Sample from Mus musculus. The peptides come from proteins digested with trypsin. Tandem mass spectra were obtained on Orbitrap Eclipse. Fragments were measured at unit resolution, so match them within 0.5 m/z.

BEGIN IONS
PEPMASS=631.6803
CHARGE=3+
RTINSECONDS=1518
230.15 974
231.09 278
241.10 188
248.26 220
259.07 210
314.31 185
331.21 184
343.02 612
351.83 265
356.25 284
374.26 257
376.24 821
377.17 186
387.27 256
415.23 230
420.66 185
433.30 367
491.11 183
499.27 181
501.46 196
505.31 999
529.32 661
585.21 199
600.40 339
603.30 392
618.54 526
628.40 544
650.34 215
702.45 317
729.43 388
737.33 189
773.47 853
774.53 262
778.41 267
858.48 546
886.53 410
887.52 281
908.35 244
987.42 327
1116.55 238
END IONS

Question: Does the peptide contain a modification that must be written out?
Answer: Yes, it is modified: a TMT 6/10/11-plex tag on the N-terminus, carbamidomethylation on C13 and a TMT 6/10/11-plex tag on K15.

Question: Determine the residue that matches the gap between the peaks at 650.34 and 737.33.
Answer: They sit 86.99 apart, and that matches serine (S) (residue mass 87.03).

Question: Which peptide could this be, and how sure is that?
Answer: (+229.16)-SGQTVALVGNSGC(+57.02)GK(+229.16)
Match confidence: secure, 99%
Also possible: none found

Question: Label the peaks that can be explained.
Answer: 351.83 b5^2; 356.25 b2-H2O; 374.26 b2; 376.24 y1; 377.17 y1 iso1; 387.27 b6^2; 415.23 y2-H2O; 433.30 y2; 603.30 b4; 650.34 y4; 702.45 b5; 737.33 y5; 773.47 b6; 774.53 b6 iso1; 886.53 b7; 887.52 b7 iso1; 908.35 y7

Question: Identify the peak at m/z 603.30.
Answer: It is b4 at m/z 603.30: the first 4 residues (SGQT), charge 1+.